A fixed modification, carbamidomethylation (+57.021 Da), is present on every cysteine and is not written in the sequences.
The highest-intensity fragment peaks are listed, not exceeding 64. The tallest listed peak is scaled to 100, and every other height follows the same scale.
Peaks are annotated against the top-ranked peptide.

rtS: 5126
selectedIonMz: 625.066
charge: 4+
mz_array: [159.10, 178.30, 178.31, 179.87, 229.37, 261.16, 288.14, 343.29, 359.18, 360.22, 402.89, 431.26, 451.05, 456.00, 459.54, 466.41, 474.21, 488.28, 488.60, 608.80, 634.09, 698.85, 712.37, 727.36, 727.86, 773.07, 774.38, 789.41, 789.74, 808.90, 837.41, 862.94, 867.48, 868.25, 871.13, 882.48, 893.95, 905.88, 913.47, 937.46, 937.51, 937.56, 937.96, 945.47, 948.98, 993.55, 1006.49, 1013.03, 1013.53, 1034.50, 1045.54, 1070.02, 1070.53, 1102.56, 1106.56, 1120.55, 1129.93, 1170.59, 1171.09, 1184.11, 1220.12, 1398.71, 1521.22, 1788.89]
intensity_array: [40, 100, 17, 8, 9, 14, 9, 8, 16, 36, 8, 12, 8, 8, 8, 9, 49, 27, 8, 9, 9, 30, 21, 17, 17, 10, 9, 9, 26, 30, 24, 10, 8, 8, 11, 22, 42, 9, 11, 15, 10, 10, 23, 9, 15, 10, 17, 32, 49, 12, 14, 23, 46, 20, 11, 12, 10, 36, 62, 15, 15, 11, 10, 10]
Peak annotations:
m/z 1171.09: c22(2+) 13C
m/z 1013.53: c19(2+) 13C
m/z 474.21: z4
m/z 1070.53: z20(2+) 13C
m/z 893.95: z16(2+)
m/z 159.10: z1
m/z 360.22: c3
m/z 1170.59: c22(2+)
m/z 1013.03: c19(2+)
m/z 808.90: z14(2+)
m/z 698.85: z12(2+)
m/z 488.28: c5
m/z 837.41: z15(2+)
m/z 937.96: z17(2+) 13C
m/z 1070.02: z20(2+)
m/z 882.48: c9
m/z 712.37: c7
m/z 1102.56: c11
m/z 727.86: z13(2+) 13C
m/z 727.36: z13(2+)
m/z 359.18: z3
m/z 948.98: c18(2+)
m/z 937.46: z17(2+)
m/z 261.16: c2
m/z 1045.54: c10
m/z 431.26: c4
m/z 1034.50: z19(2+)
m/z 913.47: c17(2+)
m/z 862.94: c16(2+)
m/z 774.38: z7
m/z 789.41: z22(3+)
m/z 288.14: z2
Leading candidate: DKVAGHSLGYGFVNYVTAKDAER (confidence 99%)
Modifications: none
Chemical formula: C111H169N31O35
Protein's organism: Homo sapiens

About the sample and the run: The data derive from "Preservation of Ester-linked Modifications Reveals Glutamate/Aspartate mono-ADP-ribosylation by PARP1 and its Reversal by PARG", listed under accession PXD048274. Material from Homo sapiens was analysed. Conditions of this sample: strain: U2OS; material: cells; genotype: HPF1 knockout; treatment: hydrogen peroxide; dose: 2 mM; time: 10 min; extract: nuclear soluble fraction, mono-ADP-ribose peptide enrichment. The protease used was trypsin. Spectra were recorded on Orbitrap Fusion Lumos using ETD fragmentation.